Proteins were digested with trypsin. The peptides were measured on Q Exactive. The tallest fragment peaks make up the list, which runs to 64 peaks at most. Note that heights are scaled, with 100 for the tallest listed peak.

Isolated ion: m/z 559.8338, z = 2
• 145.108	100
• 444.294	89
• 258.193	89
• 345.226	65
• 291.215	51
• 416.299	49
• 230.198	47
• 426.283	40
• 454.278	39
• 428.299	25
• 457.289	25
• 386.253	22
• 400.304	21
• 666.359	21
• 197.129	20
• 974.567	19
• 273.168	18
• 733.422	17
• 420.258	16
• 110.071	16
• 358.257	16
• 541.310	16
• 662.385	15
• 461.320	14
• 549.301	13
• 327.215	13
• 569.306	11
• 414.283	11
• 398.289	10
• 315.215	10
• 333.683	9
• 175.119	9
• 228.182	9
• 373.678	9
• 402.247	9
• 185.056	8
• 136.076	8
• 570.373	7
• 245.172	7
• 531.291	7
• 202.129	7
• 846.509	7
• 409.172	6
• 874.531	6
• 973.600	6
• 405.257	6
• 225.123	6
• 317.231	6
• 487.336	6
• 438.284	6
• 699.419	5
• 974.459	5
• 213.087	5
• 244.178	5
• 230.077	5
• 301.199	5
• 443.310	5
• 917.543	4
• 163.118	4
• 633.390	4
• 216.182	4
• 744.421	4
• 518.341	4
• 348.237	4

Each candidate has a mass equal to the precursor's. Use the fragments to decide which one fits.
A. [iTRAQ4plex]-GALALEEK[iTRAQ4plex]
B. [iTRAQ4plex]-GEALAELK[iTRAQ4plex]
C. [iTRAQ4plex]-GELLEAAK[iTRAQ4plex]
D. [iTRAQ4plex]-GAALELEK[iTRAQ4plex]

A

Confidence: 99%
Interpreted peaks: 291.215 -> y1 | 420.258 -> y2 | 549.301 -> y3 | 662.385 -> y4 | 733.422 -> y5 | 846.509 -> y6 | 917.543 -> y7 | 202.129 -> b1 | 273.168 -> b2 | 386.253 -> b3 | 457.289 -> b4 | 570.373 -> b5 | 699.419 -> b6 | 402.247 -> y2-H2O | 531.291 -> y3-H2O | 245.172 -> a2 | 358.257 -> a3 | 145.108 -> whole tag